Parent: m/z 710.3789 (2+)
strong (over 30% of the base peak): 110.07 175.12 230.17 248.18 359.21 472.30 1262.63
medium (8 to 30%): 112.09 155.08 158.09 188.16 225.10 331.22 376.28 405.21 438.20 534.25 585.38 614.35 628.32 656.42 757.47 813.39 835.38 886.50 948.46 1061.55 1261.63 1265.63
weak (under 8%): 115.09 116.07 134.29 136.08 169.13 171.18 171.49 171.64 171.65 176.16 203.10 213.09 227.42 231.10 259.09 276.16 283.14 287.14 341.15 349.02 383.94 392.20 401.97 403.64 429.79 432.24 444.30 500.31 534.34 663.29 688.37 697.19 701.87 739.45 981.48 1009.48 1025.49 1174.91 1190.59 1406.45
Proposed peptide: (+229.16)-ELIATEETER
Conf.: 99%
Formula: C57[13C]4H103N14[15N]O23
Precursor error: -1.6 ppm
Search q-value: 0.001
Taxon: Homo sapiens
Precursor neutral mass: 1418.743 Da
Termini: one end was not made by the enzyme
Peak assignments:
| m/z | ion |
|---|---|
| 112.09 | immonium R-NH3 |
| 158.09 | y1-NH3 |
| 175.12 | y1 |
| 230.17 | intact tag |
| 287.14 | y2-NH3 |
| 331.22 | a1 |
| 359.21 | b1 |
| 405.21 | y3 |
| 444.30 | a2 |
| 472.30 | b2 |
| 534.25 | y4 |
| 585.38 | b3 |
| 656.42 | b4 |
| 663.29 | y5 |
| 701.87 | p-NH3^2 |
| 739.45 | b5-H2O |
| 757.47 | b5 |
| 835.38 | y7 |
| 886.50 | b6 |
| 948.46 | y8 |
| 1061.55 | y9 |

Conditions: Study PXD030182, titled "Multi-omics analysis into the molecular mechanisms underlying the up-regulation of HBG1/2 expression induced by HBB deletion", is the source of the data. This sample is of Homo sapiens origin. Experimental condition: strain: HUDEP2; material: cells; mixed conditions: wild type and HBB knockout. Digestion of the proteins employed trypsin. Instrument: LTQ Orbitrap (fragmentation by HCD).